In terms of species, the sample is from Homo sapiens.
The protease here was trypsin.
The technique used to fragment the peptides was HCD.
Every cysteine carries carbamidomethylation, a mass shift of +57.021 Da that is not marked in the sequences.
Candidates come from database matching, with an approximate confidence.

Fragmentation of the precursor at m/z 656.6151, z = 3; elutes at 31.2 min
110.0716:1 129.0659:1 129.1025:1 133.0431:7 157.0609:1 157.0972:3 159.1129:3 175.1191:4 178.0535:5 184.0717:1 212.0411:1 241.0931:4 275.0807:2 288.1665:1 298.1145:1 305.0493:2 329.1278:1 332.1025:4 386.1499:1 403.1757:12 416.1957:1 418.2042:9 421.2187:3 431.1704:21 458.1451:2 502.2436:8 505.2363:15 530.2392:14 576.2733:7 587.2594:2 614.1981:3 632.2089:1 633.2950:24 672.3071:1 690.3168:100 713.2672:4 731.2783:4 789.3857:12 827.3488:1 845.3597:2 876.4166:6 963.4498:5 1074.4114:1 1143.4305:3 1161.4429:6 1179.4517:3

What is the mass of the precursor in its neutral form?
1966.823 Da, calculated as (m/z − 1.00728) × 3.

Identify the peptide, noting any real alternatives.
GGCGVVGGGGSCSSVGGASGGER 0.99

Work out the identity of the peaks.
175.1191: y1 +R, 418.2042: y4 +GGE, 505.2363: y5 +S, 576.2733: y6 +A, 633.2950: y7 +G, 690.3168: y8 +G, 789.3857: y9 +V, 876.4166: y10 +S, 963.4498: y11 +S, 275.0807: b3 +GGC, 332.1025: b4 +G, 431.1704: b5 +V, 530.2392: b6 +V, 587.2594: b7 +G, 845.3597: b11, 1179.4517: b14 +CSS, 672.3071: y8-18, 827.3488: b11-18, 1074.4114: b13-18, 1161.4429: b14-18, 403.1757: a5, 502.2436: a6, 129.0659: internal-GA, 129.1025: internal-GV-28, 157.0972: internal-GV, 416.1957: internal-CGVV, 133.0431: immonium C(cam)

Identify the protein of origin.
Zinc finger protein 609 (ZNF609, O15014), residues 1327 to 1349.

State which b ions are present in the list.
b3, b4, b5, b6, b7, b11 and b14.